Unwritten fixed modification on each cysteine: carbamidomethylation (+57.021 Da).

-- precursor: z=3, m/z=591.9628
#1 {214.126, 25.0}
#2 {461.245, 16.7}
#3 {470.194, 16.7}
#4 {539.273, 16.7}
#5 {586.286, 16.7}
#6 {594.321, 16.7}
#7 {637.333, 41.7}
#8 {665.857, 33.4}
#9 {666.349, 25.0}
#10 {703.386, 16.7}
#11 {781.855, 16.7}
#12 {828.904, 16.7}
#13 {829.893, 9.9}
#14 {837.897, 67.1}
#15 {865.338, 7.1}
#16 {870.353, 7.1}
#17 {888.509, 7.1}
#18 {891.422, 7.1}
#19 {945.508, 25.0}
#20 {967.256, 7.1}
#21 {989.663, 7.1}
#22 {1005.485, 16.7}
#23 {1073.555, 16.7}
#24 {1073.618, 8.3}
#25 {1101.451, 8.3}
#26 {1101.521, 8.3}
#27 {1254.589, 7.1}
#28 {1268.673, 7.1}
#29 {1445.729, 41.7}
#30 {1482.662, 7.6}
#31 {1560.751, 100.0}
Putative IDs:
- VNDDGSLQGGKLEGQTR	99%
PTMs: none; Formula: C71H120N24O29; Theoretical neutral mass: 1772.8653 Da; Share of listed intensity explained: 53%; Bond coverage: 7 of 16; Measured neutral mass: 1772.867 Da
Fragment annotation: y15 at 1560.751, y16^2 at 837.897, y14 at 1445.729, y13^2 at 665.857, y9 at 945.508, y4 at 461.245, precursor-17^3 at 586.286, y16-18^2 at 828.904, y10 at 1073.555

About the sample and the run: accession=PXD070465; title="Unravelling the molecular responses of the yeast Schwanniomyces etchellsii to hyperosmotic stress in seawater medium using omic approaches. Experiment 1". Sample conditions: organism: Schwanniomyces etchellsii; strain: CECT 11406; material: yeast cells. Proteins were digested with trypsin. Analysis was carried out on TripleTOF 6600+.